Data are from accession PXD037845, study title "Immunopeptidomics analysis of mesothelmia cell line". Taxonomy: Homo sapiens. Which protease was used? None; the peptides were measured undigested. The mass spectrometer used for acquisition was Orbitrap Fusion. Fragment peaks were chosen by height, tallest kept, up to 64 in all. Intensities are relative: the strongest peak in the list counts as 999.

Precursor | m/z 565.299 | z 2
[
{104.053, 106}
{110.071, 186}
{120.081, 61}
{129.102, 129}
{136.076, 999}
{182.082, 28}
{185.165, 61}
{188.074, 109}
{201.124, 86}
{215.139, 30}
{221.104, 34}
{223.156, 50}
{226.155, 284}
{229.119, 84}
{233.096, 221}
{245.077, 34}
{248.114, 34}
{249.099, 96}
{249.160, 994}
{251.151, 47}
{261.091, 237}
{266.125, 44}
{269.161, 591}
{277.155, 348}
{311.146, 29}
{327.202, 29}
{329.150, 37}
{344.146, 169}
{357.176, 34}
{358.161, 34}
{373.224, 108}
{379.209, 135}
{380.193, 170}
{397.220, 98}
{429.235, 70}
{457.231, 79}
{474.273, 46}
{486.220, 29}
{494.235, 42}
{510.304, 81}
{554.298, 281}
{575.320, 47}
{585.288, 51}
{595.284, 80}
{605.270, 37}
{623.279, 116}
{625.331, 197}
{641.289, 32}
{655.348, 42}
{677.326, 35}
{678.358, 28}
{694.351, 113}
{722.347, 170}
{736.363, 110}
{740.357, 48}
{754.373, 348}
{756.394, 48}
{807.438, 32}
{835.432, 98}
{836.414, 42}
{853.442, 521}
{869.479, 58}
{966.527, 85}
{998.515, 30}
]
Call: YLVEDIQHI
Confidence in the match: very strong, 99%
Chemical formula: C52H80N12O16
Explained intensity: 65%
Bond coverage: 7 of 8
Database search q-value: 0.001
Protein: Meiotic recombination protein REC8 homolog (REC8, O95072)
Protein positions: 87-95
Taxon: Homo sapiens
Neutral mass: 1128.583 Da
Order not fixed by the main ion series: H8-I9
Identified fragments: 269.161 = y2 +HI, 397.220 = y3 +Q, 510.304 = y4 +I, 625.331 = y5 +D, 754.373 = y6 +E, 853.442 = y7 +V, 966.527 = y8 +L, 277.155 = b2 +YL, 251.151 = y2-H2O, 379.209 = y3-H2O, 380.193 = y3-NH3, 736.363 = y6-H2O, 835.432 = y7-H2O, 836.414 = y7-NH3, 249.160 = a2, 201.124 = internal VE-CO, 229.119 = internal VE, 245.077 = internal ED, 266.125 = internal QH, 344.146 = internal VED, 357.176 = internal DIQ, 358.161 = internal EDI, 457.231 = internal LVED, 486.220 = internal EDIQ, 494.235 = internal DIQH, 110.071 = imm(H), 136.076 = imm(Y)